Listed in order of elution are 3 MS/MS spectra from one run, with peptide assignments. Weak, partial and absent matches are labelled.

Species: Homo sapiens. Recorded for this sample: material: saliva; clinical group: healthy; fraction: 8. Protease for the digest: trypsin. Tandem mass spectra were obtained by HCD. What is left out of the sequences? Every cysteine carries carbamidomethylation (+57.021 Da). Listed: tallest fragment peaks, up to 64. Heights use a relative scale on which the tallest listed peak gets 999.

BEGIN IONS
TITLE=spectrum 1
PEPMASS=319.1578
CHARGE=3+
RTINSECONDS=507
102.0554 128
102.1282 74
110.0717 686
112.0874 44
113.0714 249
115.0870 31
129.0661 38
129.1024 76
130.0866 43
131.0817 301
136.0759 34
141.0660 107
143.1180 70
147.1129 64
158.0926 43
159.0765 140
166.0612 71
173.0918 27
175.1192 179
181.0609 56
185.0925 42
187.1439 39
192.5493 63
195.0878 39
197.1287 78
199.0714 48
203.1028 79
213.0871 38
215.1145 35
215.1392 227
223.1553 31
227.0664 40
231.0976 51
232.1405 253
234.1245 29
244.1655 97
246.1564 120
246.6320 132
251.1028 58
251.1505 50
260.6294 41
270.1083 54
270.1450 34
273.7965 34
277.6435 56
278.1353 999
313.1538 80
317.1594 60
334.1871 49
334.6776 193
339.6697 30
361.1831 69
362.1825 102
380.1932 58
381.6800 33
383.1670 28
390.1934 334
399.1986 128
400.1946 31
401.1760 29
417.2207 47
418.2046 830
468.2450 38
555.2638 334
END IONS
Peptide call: GTEIHGQ(+0.98)GR, probability 0.99
PTMs: deamidation on Q7
Elemental formula: C38H62N14O15
Ion assignments: imm. E at 102.06, imm. H at 110.07, imm. R-NH3 at 112.09, a2 at 131.08, b2-H2O at 141.07, y1-NH3 at 158.09, b2 at 159.08, y1 at 175.12, HG internal at 195.09, TE-CO internal at 203.10, TE-H2O internal at 213.09, y2-NH3 at 215.11, IH-CO internal at 223.16, TE internal at 231.10, y2 at 232.14, IH internal at 251.15, b5-H2O^2 at 260.63, b3-H2O at 270.11, y5^2 at 278.14, precursor-H2O^3 at 313.15, y6^2 at 334.68, y3 at 361.18, EIH-H2O internal at 362.18, EIH internal at 380.19, y7-H2O^2 at 390.19, y7^2 at 399.20, y4-H2O at 400.19, y4-NH3 at 401.18, y4 at 418.20, y5 at 555.26

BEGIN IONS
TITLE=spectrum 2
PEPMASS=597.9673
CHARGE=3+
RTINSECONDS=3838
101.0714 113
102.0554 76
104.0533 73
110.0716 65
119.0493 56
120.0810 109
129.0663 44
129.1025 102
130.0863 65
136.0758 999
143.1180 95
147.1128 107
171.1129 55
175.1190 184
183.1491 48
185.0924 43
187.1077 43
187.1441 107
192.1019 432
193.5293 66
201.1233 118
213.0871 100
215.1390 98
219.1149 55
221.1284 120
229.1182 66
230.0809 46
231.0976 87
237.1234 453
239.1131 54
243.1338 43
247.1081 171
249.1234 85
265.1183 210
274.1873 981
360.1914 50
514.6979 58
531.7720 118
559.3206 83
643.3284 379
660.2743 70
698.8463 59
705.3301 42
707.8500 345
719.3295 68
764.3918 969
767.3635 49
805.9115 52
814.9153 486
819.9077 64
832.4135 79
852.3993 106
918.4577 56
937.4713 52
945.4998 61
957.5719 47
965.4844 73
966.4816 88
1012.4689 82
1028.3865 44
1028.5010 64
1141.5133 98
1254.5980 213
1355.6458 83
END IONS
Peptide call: YTLETRPN(+0.98)QEGIDVR, probability 0.55 / YTLETRPNQ(+0.98)EGIDVR, probability 0.40
Ion assignments for the leading candidate: imm. Q at 101.07, imm. E at 102.06, imm. Y at 136.08, GI-CO internal at 143.12, GI internal at 171.11, y1 at 175.12, PN(+0.98)-CO internal at 185.09, TL-CO internal at 187.14, ID-CO internal at 201.12, PN(+0.98) internal at 213.09, TL internal at 215.14, ID internal at 229.12, ET internal at 231.10, a2 at 237.12, LE internal at 243.13, b2-H2O at 247.11, b2 at 265.12, y2 at 274.19, b3-H2O at 360.19, y5 at 559.32, y11^2 at 643.33, y12-H2O^2 at 698.85, y12^2 at 707.85, b6 at 764.39, y14-H2O^2 at 805.91, y14^2 at 814.92, y9 at 1028.50

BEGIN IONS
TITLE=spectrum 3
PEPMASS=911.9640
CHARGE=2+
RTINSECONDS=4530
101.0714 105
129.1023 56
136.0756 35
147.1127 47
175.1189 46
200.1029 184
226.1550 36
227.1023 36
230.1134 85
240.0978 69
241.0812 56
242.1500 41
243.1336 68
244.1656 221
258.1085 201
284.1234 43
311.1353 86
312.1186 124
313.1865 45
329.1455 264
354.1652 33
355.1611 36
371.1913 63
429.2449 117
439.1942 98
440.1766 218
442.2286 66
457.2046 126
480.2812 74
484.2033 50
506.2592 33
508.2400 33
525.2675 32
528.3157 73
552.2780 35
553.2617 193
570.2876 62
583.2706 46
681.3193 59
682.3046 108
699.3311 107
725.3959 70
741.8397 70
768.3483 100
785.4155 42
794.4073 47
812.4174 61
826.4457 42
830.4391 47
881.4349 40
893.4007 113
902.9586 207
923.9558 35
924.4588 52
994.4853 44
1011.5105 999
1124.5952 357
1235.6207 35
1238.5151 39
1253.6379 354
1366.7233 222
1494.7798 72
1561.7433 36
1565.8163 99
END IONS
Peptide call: QEAQLELPEQQ(+0.98)VGQPK, probability 0.50 / QEAQLELPEQ(+0.98)QVGQPK, probability 0.45
Ion assignments for the leading candidate: a1 at 101.07, y1-H2O at 129.10, y1 at 147.11, AQ internal at 200.10, y2-H2O at 226.16, PE internal at 227.10, a2 at 230.11, b2-H2O at 240.10, b2-NH3 at 241.08, QL internal at 242.15, LE internal at 243.13, y2 at 244.17, b2 at 258.11, b3-H2O at 311.14, b3-NH3 at 312.12, AQL internal at 313.19, b3 at 329.15, PEQ internal at 355.16, QLE internal at 371.19, y4 at 429.24, b4-H2O at 439.19, b4-NH3 at 440.18, EAQL internal at 442.23, b4 at 457.20, PEQQ(+0.98) internal at 484.20, y9^2 at 506.26, y5 at 528.32, b5-H2O at 552.28, b5-NH3 at 553.26, b5 at 570.29, PEQQ(+0.98)V internal at 583.27, b6-H2O at 681.32, b6-NH3 at 682.30, b6 at 699.33, y7 at 785.42, b7-H2O at 794.41, b7 at 812.42, precursor-H2O^2 at 902.96, y9-NH3 at 994.49, y9 at 1011.51, y10 at 1124.60, y11-H2O at 1235.62, y11 at 1253.64, y12 at 1366.72, y13 at 1494.78, b14-H2O at 1561.74, y14 at 1565.82